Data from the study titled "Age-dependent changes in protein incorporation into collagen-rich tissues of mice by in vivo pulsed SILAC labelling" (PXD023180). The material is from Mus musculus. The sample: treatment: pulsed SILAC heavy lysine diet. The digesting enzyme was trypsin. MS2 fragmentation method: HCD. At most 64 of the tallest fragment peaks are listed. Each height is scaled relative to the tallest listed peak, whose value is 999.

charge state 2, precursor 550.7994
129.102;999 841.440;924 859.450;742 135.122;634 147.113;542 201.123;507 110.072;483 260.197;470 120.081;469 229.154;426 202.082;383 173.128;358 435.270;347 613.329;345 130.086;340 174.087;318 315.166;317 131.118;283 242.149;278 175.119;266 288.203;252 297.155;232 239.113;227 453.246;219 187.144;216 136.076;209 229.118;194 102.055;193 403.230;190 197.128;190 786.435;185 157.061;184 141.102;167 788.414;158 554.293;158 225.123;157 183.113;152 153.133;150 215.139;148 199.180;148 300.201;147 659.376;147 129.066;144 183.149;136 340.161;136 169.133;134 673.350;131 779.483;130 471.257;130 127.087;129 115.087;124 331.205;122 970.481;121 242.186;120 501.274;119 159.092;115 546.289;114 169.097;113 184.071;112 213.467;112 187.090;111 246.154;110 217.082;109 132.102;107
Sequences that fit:
1. LQAEIEELR (50%)
2. LQAELEELR (50%)
Fragment annotation, taking the likeliest candidate: 175.119 = y1, 288.203 = y2, 546.289 = y4, 659.376 = y5, 788.414 = y6, 859.450 = y7, 242.149 = b2, 841.440 = y7-18, 970.481 = y8-17, 225.123 = b2-17, 102.055 = immonium E